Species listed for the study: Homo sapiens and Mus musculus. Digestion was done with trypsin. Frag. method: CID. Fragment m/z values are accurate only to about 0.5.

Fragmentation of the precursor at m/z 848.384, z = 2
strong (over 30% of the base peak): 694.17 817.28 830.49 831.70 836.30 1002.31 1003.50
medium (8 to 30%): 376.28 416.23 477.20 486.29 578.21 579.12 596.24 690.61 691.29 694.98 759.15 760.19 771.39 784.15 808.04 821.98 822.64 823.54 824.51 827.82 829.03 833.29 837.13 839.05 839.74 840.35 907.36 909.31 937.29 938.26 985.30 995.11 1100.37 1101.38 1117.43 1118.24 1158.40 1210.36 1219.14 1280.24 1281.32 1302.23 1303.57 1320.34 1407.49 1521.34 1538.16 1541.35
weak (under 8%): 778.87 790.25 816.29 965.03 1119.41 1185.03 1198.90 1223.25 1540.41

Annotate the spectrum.
y3 +SNR: 376.28
y5 +GY: 596.24
y6 +Y: 759.15
y8 +NE: 1002.31
y9 +D: 1117.43
y10 +Y: 1280.24
b1 +(+229.16)-W: 416.23
b3 +YD: 694.17
b4 +N: 808.04
b5 +E: 937.29
b6 +Y: 1100.37
b8 +GY: 1320.34
b9 +S: 1407.49
b10 +N: 1521.34
y5-H2O: 578.21
y8-NH3: 985.30
b4-H2O: 790.25
precursor-H2O^2: 839.05
b3+i: 694.98
y6+i: 760.19
b5+i: 938.26
y8+i: 1003.50
b6+i: 1101.38
y10+i: 1281.32

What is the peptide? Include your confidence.
(+229.16)-WYDNEYGYSNR [very high, 99%]

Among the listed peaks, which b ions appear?
b1, b3, b4, b5, b6, b8, b9 and b10.

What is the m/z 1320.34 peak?
What appears at m/z 1320.34 is b8, namely the first 8 residues (WYDNEYGY), charge 1+.